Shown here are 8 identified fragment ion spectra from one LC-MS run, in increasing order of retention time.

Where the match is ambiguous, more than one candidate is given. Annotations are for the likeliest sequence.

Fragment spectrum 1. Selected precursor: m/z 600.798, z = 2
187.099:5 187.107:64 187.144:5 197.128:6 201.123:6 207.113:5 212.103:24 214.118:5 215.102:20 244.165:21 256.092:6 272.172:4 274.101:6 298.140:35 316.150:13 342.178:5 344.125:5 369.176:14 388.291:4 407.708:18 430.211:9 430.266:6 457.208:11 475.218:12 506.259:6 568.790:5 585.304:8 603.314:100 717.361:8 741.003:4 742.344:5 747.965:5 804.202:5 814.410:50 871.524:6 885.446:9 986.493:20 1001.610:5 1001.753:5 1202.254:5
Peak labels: 187.11 is a2 | 201.12 is internal VT | 212.10 is internal PN | 215.10 is b2 | 298.14 is b3-H2O | 316.15 is b3 | 342.18 is internal PPF | 369.18 is b4-H2O | 407.71 is y7++ | 457.21 is internal PPFD | 506.26 is y4 | 585.30 is y5-H2O | 603.31 is y5 | 717.36 is y6 | 814.41 is y7 | 885.45 is y8 | 986.49 is y9
Top candidate: DVTAPNPPFDK
Assignment confidence: almost certain
Competing matches: none

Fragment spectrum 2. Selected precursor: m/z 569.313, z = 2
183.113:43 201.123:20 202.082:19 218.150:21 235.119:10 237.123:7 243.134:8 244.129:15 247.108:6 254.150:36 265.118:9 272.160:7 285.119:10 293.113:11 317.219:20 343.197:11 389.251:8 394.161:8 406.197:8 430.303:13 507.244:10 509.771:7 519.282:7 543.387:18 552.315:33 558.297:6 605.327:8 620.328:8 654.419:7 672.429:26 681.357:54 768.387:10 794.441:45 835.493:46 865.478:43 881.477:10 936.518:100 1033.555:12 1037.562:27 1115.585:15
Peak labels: 201.12 is y2-NH3 | 202.08 is b2 | 218.15 is y2 | 285.12 is b3-H2O | 317.22 is y3 | 394.16 is internal TYE | 406.20 is internal YEL | 430.30 is y4 | 507.24 is internal TYEL | 519.28 is internal YELL | 543.39 is y5 | 654.42 is y6-H2O | 672.43 is y6 | 835.49 is y7
Top candidate: NSTYELLVAK
Assignment confidence: almost certain
Competing matches: none
Likely co-fragmented peptide: VTAAIEYTLR (2+, m/z 568.82): 272.16 is b3 | 343.20 is b4 | 389.25 is y3 | 552.32 is y4 | 681.36 is y5 | 794.44 is y6 | 865.48 is y7 | 936.52 is y8 | 1037.56 is y9

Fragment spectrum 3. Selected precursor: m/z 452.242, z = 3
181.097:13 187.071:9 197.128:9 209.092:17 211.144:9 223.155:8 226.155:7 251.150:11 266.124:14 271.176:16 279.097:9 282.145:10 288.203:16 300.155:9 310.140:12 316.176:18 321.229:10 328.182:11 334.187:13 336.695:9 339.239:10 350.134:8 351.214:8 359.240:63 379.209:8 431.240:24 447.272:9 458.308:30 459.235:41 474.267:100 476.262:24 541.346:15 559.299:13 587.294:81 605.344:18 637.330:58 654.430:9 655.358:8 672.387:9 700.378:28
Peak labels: 187.07 is internal DA | 209.09 is b2-H2O | 211.14 is internal PL | 223.16 is internal LH-CO | 251.15 is internal LH | 266.12 is internal HQ | 271.18 is y2-NH3 | 279.10 is internal YD | 288.20 is y2 | 300.16 is internal DAL | 350.13 is internal YDA | 359.24 is y3 | 379.21 is internal LHQ | 459.24 is b4-H2O | 474.27 is y4 | 476.26 is internal PLHQ | 587.29 is b5-H2O | 637.33 is y5 | 700.38 is b6-H2O
Top candidate: EPLHQIYDALR
Assignment confidence: highly likely
Competing matches: none

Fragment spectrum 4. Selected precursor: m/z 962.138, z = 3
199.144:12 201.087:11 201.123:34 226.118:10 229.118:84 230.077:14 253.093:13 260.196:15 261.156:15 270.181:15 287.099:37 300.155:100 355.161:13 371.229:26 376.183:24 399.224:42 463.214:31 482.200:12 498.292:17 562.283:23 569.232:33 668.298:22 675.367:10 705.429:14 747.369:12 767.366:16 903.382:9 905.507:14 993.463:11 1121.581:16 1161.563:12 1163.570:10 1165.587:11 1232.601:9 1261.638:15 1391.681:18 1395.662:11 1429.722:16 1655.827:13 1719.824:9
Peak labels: 199.14 is internal VV | 201.09 is internal EA | 201.12 is a2 | 226.12 is internal PAG | 229.12 is b2 | 253.09 is internal HD | 260.20 is y2 | 270.18 is internal AVV | 300.16 is b3 | 355.16 is internal EPAG | 371.23 is a4 | 399.22 is b4 | 482.20 is internal TQHD | 498.29 is b5 | 705.43 is y6 | 747.37 is y14++ | 905.51 is y8 | 1121.58 is y10 | 1165.59 is b11 | 1261.64 is y12-CH4SO | 1391.68 is b13 | 1429.72 is y14-CH4SO | 1655.83 is y16-CH4SO | 1719.82 is y16
Top candidate: VEAVVVSTQHDPEPAGM(ox)SEAEFQAVIK
Assignment confidence: highly likely
Competing matches: none

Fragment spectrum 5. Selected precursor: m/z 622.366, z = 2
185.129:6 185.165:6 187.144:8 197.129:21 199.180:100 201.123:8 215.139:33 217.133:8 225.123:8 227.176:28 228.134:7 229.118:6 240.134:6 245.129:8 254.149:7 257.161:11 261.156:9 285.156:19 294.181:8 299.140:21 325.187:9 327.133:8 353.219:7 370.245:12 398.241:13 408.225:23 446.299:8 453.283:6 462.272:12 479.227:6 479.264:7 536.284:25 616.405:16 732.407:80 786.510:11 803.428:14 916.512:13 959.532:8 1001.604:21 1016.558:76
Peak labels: 215.14 is a2 | 225.12 is b2-H2O | 446.30 is y4 | 616.41 is y6 | 786.51 is y8 | 1001.60 is y11
Top candidate: ELGGTGLGLSIVK
Assignment confidence: highly likely
Competing matches: none
Likely co-fragmented peptide: IIGGGLPVGAFGGK (2+, m/z 621.86): 227.18 is b2 | 261.16 is y3 | 398.24 is b5 | 408.23 is y4 | 479.26 is y5 | 536.28 is y6 | 732.41 is y8 | 959.53 is y11 | 1016.56 is y12

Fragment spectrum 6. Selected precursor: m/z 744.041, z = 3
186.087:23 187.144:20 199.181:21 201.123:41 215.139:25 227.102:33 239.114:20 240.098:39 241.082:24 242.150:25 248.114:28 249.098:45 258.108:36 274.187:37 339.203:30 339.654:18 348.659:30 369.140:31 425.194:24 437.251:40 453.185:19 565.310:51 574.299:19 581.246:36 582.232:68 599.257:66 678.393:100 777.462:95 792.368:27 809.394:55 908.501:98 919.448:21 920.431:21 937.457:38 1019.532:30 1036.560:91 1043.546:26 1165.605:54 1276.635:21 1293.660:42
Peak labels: 227.10 is internal EP | 240.10 is internal QE-H2O | 242.15 is internal LQ | 248.11 is b2-H2O | 249.10 is b2-NH3 | 258.11 is internal QE | 274.19 is y2 | 339.20 is internal PLQ | 339.65 is b6-H2O++ | 348.66 is b6++ | 437.25 is y3 | 453.19 is b4-NH3 | 565.31 is y4 | 574.30 is y9-H2O++ | 581.25 is b5-H2O | 582.23 is b5-NH3 | 599.26 is b5 | 678.39 is y5 | 777.46 is y6 | 792.37 is b7-NH3 | 809.39 is b7 | 908.50 is y7 | 919.45 is b8-H2O | 920.43 is b8-NH3 | 937.46 is b8 | 1019.53 is y8-NH3 | 1036.56 is y8 | 1165.61 is y9 | 1276.64 is y10-NH3 | 1293.66 is y10
Top candidate: QHGFEPLQQEQMVLQYVR
Assignment confidence: almost certain
Competing matches: none

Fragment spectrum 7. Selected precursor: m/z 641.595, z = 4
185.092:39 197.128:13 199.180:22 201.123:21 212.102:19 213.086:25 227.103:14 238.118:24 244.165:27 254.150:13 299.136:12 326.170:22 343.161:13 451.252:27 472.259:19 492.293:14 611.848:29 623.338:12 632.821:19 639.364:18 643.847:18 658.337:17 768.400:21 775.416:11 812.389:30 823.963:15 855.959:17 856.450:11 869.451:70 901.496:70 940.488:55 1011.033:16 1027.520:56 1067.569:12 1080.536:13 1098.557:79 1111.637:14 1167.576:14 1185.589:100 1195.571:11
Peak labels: 212.10 is b3-H2O | 244.17 is y2 | 299.14 is b4-H2O | 451.25 is y8++ | 472.26 is y4 | 658.34 is b7 | 901.50 is y8 | 1011.03 is y17++ | 1067.57 is y18++ | 1111.64 is y10
Top candidate: GTASLIDFNYKIEPLPGKFPMPK
Assignment confidence: highly likely
Competing matches: none

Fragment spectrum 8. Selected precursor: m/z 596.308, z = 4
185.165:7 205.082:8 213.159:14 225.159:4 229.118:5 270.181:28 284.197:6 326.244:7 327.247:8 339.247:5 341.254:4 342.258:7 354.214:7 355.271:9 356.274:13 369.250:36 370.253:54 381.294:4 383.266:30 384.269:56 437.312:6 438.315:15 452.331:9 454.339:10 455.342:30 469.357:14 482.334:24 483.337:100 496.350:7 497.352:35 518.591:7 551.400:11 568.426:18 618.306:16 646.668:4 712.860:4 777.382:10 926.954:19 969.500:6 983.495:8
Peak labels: 205.08 is y2 | 518.59 is b13+++ | 618.31 is b16+++ | 712.86 is b12++ | 777.38 is b13++ | 926.95 is b16++ | 983.50 is b17++
Top candidate: LSDKDLHHPMLHEIEGIVLDA
Assignment confidence: highly likely
Competing matches: none

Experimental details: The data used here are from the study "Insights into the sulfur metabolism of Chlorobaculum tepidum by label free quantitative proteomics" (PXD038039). The sample was sourced from Chlorobaculum tepidum TLS. Recorded for this sample: material: whole cell lysate; time: 20 hours post incubation. Peptides were generated by digestion with trypsin. Tandem mass spectra were obtained by HCD.